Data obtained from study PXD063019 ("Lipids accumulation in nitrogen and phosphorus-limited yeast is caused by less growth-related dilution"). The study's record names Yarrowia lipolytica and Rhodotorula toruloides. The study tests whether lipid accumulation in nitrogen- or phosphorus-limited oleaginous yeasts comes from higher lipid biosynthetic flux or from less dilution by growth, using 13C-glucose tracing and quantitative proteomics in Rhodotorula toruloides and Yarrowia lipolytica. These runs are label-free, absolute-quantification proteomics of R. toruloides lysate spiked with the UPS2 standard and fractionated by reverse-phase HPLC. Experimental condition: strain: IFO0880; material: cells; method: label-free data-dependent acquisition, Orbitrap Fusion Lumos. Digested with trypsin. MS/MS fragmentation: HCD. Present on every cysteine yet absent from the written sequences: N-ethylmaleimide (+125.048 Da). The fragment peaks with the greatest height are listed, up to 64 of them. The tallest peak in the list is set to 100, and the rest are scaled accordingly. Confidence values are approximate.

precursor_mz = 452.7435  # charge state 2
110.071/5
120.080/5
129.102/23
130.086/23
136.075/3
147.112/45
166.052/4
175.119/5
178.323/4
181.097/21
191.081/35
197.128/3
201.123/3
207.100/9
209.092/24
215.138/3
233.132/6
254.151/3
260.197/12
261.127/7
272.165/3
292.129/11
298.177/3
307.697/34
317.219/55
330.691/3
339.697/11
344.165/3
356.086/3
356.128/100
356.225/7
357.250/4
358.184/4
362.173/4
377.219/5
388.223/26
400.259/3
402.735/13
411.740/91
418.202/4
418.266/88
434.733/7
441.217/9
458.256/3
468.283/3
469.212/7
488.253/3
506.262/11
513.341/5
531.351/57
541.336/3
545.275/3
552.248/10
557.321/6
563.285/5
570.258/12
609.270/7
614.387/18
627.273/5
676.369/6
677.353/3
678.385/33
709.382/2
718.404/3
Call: EPM(ox)LTGLK - high
Precursor mass error: -1.2 ppm
Intensity explained: 66%
Bond coverage: 7 of 7
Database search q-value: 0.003
Fragment matches: y_1-H2O = 129.102, y_1-NH3 = 130.086, y_1 = 147.112, LT-H2O internal = 197.128, y_4-NH3++ = 201.123, b_2-H2O = 209.092, LT internal = 215.138, M(ox)L-CO internal = 233.132, y_2 = 260.197, M(ox)L internal = 261.127, y_6-CH4SO++ = 307.697, y_3 = 317.219, y_6-H2O++ = 330.691, y_6++ = 339.697, M(ox)LT-H2O internal = 344.165, b_3-H2O = 356.128, y_7-CH4SO++ = 356.225, M(ox)LT internal = 362.173, y_7++ = 388.223, y_4-H2O = 400.259, y_4 = 418.266, b_4-H2O = 469.212, y_5-H2O = 513.341, y_5 = 531.351, b_5-H2O = 570.258, y_6-CH4SO = 614.387, y_6 = 678.385